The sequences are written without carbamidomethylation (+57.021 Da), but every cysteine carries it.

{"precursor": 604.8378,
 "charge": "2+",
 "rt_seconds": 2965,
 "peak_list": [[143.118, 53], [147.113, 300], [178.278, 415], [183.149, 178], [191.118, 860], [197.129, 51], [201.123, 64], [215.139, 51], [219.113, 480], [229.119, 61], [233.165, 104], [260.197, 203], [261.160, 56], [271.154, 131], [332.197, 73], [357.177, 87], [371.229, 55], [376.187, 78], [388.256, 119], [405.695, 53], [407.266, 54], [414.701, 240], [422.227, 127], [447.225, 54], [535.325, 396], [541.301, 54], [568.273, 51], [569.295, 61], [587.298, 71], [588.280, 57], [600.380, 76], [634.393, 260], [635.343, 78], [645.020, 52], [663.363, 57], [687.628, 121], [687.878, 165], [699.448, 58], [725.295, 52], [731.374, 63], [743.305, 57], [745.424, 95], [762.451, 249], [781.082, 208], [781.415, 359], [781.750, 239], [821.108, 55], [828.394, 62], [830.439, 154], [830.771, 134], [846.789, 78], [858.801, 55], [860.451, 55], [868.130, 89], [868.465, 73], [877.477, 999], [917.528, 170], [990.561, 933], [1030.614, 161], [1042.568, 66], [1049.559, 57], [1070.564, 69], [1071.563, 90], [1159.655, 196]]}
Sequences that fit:
* AFLDQVFQLK (0.99)
Mass error: +0.8 ppm | Intensity explained: 54% | Bonds covered: 8 of 9 | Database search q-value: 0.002 | Protein's organism: Homo sapiens | Observed mass: 1207.661 Da
Peak labels:
  147.113 y1
  260.197 y2
  388.256 y3
  535.325 y4
  634.393 y5
  762.451 y6
  877.477 y7
  990.561 y8
  219.113 b2
  332.197 b3
  447.225 b4
  371.229 y3-NH3
  745.424 y6-NH3
  860.451 y7-NH3
  191.118 a2
  201.123 int. LD-CO
  229.119 int. LD
  233.165 int. FL-CO
  261.160 int. FL
  357.177 int. LDQ
  376.187 int. FLD

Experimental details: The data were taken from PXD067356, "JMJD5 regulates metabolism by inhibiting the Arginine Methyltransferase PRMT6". Species in the dataset: Homo sapiens and Mus musculus. Experimental condition: genotype: JMJD5 catalytically dead mutant. Proteins were digested with trypsin. Measured on Orbitrap Fusion Lumos (HCD).